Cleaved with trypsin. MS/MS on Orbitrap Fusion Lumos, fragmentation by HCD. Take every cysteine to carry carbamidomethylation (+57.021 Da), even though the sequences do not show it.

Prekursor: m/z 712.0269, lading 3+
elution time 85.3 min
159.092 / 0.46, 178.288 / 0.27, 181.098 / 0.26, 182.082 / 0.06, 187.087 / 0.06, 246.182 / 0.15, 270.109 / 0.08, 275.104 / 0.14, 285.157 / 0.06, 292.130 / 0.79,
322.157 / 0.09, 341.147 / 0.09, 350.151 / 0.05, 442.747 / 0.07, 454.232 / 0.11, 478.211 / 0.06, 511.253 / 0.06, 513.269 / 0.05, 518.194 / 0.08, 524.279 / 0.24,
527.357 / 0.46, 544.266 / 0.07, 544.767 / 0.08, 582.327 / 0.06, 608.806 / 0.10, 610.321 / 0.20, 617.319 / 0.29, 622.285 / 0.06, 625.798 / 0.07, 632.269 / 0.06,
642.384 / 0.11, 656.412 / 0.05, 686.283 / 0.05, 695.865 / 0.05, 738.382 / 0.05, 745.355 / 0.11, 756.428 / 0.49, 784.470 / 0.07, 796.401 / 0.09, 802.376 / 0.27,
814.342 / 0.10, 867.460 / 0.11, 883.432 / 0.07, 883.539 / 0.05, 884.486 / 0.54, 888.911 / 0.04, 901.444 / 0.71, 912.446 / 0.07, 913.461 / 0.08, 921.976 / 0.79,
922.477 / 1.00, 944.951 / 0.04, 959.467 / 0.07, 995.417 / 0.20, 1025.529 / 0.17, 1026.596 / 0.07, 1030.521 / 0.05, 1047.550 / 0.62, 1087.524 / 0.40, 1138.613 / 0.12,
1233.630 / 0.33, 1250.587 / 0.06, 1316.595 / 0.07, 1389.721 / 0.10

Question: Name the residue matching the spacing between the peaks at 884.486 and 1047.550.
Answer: The gap is 163.064, which matches tyrosine (Y), residue mass 163.063.

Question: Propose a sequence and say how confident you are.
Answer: YQPGDALGVWYQNDPALVK (confidence 0.99)

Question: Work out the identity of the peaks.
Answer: 246.18 -> y2, 527.36 -> y5, 642.38 -> y6, 756.43 -> y7, 884.49 -> y8, 442.75 -> y8^2, 1047.55 -> y9, 524.28 -> y9^2, 1233.63 -> y10, 617.32 -> y10^2, 1389.72 -> y12, 921.98 -> y17^2, 292.13 -> b2, 632.27 -> b6, 745.36 -> b7, 802.38 -> b8, 901.44 -> b9, 1087.52 -> b10, 1250.59 -> b11, 867.46 -> y8-NH3, 1030.52 -> y9-NH3, 608.81 -> y10-NH3^2, 913.46 -> y17-NH3^2, 275.10 -> b2-NH3, 883.43 -> b9-H2O, 270.11 -> int. PGD, 322.16 -> int. WY-CO, 341.15 -> int. PGDA, 350.15 -> int. WY, 454.23 -> int. PGDAL, 478.21 -> int. WYQ, 511.25 -> int. PGDALG, 159.09 -> imm W, 922.48 -> y17^2+i